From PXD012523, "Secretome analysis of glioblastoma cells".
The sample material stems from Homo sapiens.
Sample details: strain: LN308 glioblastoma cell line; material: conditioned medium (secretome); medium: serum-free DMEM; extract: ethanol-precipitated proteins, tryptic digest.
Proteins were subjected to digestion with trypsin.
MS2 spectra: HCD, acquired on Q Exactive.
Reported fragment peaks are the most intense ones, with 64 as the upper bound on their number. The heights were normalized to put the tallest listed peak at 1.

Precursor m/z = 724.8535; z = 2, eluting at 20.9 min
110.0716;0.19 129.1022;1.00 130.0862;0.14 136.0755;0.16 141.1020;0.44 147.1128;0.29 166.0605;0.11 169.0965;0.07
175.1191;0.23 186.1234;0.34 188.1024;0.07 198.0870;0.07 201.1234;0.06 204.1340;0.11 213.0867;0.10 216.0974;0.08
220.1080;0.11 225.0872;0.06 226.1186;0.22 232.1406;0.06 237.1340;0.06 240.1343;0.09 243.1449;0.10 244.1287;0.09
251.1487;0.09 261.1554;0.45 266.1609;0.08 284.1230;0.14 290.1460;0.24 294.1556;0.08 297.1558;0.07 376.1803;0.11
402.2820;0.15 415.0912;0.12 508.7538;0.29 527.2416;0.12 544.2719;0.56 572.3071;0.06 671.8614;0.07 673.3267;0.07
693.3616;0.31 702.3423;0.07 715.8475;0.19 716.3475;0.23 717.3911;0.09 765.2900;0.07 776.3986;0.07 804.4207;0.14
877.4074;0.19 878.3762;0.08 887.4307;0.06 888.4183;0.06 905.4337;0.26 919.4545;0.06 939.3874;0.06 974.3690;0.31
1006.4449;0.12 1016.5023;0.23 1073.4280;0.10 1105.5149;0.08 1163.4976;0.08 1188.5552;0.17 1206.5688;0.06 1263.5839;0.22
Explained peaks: 129.1022 (y1-H2O), 130.0862 (y1-NH3), 141.1020 (int PA-CO), 147.1128 (y1), 169.0965 (int PA), 186.1234 (b1), 201.1234 (int TV), 226.1186 (b2-NH3), 243.1449 (b2), 244.1287 (y2-NH3), 261.1554 (y2), 284.1230 (int PAD), 376.1803 (y3), 527.2416 (y5-NH3), 544.2719 (y5), 572.3071 (b5), 715.8475 (prec-H2O++), 716.3475 (prec-NH3++), 776.3986 (b7), 877.4074 (y8), 887.4307 (b8-H2O), 888.4183 (b8-NH3), 905.4337 (b8), 1006.4449 (y9), 1105.5149 (y10), 1188.5552 (b11), 1206.5688 (y11), 1263.5839 (y12)
Likeliest peptide: [Carbamidomethyl]-KGTVEGFEPADNK
Match probability: 0.65
Alternative assignments: K[Carbamidomethyl]GTVEGFEPADNK (prob. 0.25)
Positional isomers that this scan does not fully resolve.
Organism: Homo sapiens
Precursor neutral mass: 1447.692 Da